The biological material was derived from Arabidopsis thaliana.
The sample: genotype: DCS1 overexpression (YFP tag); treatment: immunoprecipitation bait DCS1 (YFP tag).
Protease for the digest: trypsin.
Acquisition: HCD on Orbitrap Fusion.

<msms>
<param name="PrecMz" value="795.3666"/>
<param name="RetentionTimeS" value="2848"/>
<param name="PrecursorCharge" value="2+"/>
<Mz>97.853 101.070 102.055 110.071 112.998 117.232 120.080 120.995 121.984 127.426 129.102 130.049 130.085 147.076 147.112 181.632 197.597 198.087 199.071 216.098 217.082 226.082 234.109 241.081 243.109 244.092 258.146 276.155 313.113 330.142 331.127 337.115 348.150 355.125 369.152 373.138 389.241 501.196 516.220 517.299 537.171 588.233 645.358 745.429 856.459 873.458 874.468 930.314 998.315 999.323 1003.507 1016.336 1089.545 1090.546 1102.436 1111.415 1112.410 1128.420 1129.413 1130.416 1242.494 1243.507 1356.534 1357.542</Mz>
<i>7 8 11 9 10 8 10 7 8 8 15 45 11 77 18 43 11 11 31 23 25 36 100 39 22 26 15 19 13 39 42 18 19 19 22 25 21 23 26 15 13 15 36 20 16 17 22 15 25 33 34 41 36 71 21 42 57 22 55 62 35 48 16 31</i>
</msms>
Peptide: (+42.01)-SENQSEEVQQIEK
Est. probability: 0.99
Modified residues: acetylation on the N-terminus
Molecular formula: C64H104N18O29
Monoisotopic mass: 1588.7217 Da
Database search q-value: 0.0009
Measured neutral mass: 1588.719 Da
Stretches of unproven order: E2-N3, E7-V8
Ion assignments: {"130.049": "b1", "241.081": "b2-H2O", "330.142": "int NQS", "645.358": "y5", "1089.545": "y9", "373.138": "b3", "501.196": "b4", "389.241": "y3", "276.155": "y2", "355.125": "b3-H2O", "147.112": "y1", "873.458": "y7", "258.146": "y2-H2O", "517.299": "y4", "129.102": "y1-H2O", "588.233": "b5", "102.055": "a1", "130.085": "y1-NH3", "101.070": "imm Q"}